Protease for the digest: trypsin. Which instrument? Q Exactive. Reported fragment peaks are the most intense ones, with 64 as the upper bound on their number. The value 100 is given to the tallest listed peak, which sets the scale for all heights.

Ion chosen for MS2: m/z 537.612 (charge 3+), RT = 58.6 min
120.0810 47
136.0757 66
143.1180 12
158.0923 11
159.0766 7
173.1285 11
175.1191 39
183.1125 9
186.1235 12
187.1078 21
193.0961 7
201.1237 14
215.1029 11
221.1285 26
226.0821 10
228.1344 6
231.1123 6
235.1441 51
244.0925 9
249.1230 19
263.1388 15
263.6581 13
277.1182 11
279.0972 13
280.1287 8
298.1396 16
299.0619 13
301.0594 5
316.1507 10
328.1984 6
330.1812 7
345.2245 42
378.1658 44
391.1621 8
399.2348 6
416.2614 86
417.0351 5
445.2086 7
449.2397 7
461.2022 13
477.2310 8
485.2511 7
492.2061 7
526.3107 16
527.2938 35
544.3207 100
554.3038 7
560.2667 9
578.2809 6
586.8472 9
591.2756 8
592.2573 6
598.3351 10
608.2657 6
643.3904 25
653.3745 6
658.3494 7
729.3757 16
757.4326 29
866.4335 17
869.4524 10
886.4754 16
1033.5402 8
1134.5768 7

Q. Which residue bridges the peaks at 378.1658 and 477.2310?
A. The two peaks differ by 99.0652; this matches valine (V), residue mass 99.0684.

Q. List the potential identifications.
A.
#1 VYDVTFENVQAGLR	very strong, 99%

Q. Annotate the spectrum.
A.
120.08 imm. F
136.08 imm. Y
158.09 y1-NH3
173.13 int. VT-CO
175.12 y1
183.11 int. VT-H2O
187.11 int. DV-CO
201.12 int. VT
215.10 int. DV
221.13 int. TF-CO
226.08 int. EN-H2O
228.13 int. VQ
231.11 int. TF-H2O
235.14 a2
244.09 int. EN
249.12 int. TF
263.14 b2
277.12 int. FE
279.10 int. YD
298.14 int. DVT-H2O
316.15 int. DVT
328.20 y3-NH3
345.22 y3
378.17 b3
391.16 int. FEN
399.23 y4-NH3
416.26 y4
449.24 a4
477.23 b4
492.21 int. TFEN
527.29 y5-NH3
544.32 y5
560.27 b5-H2O
578.28 b5
643.39 y6
757.43 y7
869.45 y8-NH3
886.48 y8
1033.54 y9

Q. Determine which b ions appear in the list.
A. b2, b3, b4 and b5.